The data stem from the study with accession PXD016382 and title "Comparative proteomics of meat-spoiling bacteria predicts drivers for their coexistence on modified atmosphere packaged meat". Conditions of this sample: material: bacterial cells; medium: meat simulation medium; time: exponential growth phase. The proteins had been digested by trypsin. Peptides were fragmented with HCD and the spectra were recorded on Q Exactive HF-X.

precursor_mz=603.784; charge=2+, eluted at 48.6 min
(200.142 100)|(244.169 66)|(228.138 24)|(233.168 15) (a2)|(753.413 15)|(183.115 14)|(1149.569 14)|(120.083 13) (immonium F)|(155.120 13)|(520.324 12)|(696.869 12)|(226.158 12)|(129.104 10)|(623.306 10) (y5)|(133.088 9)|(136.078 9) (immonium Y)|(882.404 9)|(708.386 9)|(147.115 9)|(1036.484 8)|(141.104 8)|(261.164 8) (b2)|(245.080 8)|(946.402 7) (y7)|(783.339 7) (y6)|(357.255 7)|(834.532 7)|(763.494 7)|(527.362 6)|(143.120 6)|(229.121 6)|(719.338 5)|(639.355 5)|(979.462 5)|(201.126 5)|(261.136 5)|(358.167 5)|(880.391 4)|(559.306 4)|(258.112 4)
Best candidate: LFYC[Carbamidomethyl]GPM[Oxidation]FR
Confidence: 90%
Modifications: carbamidomethylation on C4 and oxidation on M7
Molecular formula: C56H79N13O13S2
Theoretical neutral mass: 1205.5362 Da
Matched intensity: 14%
Bond coverage: 3 of 8
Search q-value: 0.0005
Source protein: Histidine--tRNA ligase (hisS, A0A1D2L7L8)